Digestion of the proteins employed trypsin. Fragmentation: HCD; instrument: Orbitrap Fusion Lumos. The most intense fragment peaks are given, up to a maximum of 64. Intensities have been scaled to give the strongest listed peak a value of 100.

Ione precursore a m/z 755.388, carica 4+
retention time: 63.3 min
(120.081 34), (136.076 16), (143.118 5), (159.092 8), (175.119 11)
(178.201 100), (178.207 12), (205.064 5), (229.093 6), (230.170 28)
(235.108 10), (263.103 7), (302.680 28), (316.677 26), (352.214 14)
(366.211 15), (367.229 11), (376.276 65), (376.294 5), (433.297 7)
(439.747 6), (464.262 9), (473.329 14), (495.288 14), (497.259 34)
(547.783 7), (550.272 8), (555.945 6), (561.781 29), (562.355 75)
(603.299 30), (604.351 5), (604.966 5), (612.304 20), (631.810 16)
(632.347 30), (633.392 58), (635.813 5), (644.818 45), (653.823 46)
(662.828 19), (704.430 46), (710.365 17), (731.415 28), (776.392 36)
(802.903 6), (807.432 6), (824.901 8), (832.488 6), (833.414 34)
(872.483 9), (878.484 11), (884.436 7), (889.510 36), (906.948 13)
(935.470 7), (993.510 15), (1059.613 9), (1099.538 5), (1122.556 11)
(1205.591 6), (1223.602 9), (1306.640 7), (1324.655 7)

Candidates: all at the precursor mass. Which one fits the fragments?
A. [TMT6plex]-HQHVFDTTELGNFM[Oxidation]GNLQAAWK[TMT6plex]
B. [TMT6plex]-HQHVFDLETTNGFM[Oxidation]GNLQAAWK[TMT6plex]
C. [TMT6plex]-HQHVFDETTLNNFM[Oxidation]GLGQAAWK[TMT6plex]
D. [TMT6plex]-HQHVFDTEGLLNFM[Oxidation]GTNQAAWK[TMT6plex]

C, sequence [TMT6plex]-HQHVFDETTLNNFM[Oxidation]GLGQAAWK[TMT6plex]. Matching the b and y ions to the spectrum gives 19 for A, 17 for B, 28 for C and 18 for D.

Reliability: high
Fragment annotation: 120.081 = immonium F, 159.092 = immonium W, 205.064 = int. M[Oxidation]G, 229.093 = int. NN, 230.170 = whole tag, 235.108 = int. FD-CO, 263.103 = int. FD, 316.677 = b3++, 366.211 = b4++, 367.229 = b1, 376.276 = y1, 439.747 = b5++, 495.288 = b2, 497.259 = b6++, 555.945 = b12+++, 561.781 = b7++, 562.355 = y2, 603.299 = b8-H2O++, 604.351 = a3, 604.966 = b13+++, 612.304 = b8++, 632.347 = b3, 633.392 = y3, 653.823 = b9-H2O++, 662.828 = b9++, 704.430 = y4, 710.365 = b10-H2O++, 731.415 = b4, 776.392 = b11++, 824.901 = b12-NH3++, 832.488 = y5, 833.414 = b12++, 872.483 = y6-NH3, 878.484 = b5, 889.510 = y6, 906.948 = b13++, 993.510 = b6, 1059.613 = y8, 1122.556 = b7, 1205.591 = b8-H2O, 1223.602 = b8, 1306.640 = b9-H2O, 1324.655 = b9